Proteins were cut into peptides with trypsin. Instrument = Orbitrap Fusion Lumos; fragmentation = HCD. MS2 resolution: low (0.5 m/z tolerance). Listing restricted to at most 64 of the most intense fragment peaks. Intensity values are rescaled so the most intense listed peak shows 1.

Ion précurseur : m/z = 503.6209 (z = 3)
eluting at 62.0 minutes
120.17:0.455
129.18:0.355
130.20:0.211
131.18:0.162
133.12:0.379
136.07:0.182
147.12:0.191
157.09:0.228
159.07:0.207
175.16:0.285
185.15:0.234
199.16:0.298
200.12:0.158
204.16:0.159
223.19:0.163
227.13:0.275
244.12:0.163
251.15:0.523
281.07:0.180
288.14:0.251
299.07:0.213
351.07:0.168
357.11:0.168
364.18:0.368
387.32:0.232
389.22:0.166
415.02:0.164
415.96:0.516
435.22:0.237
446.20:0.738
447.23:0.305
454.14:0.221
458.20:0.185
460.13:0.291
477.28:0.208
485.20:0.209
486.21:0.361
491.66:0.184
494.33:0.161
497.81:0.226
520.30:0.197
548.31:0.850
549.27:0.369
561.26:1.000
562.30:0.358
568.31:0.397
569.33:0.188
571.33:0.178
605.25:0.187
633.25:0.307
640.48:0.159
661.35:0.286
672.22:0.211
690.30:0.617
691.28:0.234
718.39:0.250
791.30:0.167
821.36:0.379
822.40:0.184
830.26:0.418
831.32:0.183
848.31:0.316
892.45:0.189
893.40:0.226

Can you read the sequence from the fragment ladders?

The precursor's neutral mass is 1507.841 Da, given m/z 503.6209 and charge 3+.

Reading the y ions from the C-terminus, with water plus a proton (19.018) as the start:
y1 175.16: +156.14 = R
y2 288.14: +112.98 = L/I
y3 389.22: +101.08 = T
y4 446.20: +56.98 = G
y5 561.26: +115.06 = D
y6 690.30: +129.04 = E
y7 791.30: +101.00 = T
y8 848.31: +57.01 = G
End of the y ladder to MH+: 660.54 = a gap of unknown composition

b ladder (N-terminus first), start = proton (1.007):
b2 251.15: +250.14 = tentatively H + L/I, or S + Y, order unknown
b3 364.18: +113.03 = L/I
b4 477.28: +113.10 = L/I
b5 548.31: +71.03 = A
b6 661.35: +113.04 = L/I
b7 718.39: +57.04 = G

These steps get as far as {250.14}LLALGTEDGTLR, leaving the gaps open. Mass does not tell L from I, so L stands for either.

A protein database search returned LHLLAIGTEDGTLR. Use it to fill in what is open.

LH accounts for the 250.14 gap (calc. 250.143).
Calculated mass 1507.836 Da; observed 1507.841 Da.

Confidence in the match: 0.99
Explained peaks: 175.16 y1, 288.14 y2, 389.22 y3, 446.20 y4, 561.26 y5, 281.07 y5(2+), 690.30 y6, 791.30 y7, 848.31 y8, 251.15 b2, 364.18 b3, 477.28 b4, 548.31 b5, 661.35 b6, 718.39 b7, 157.09 y1-H2O, 223.19 a2, 520.30 a5, 497.81 precursor-H2O(3+), 447.23 y4 isotope, 549.27 b5 isotope, 562.30 y5 isotope, 691.28 y6 isotope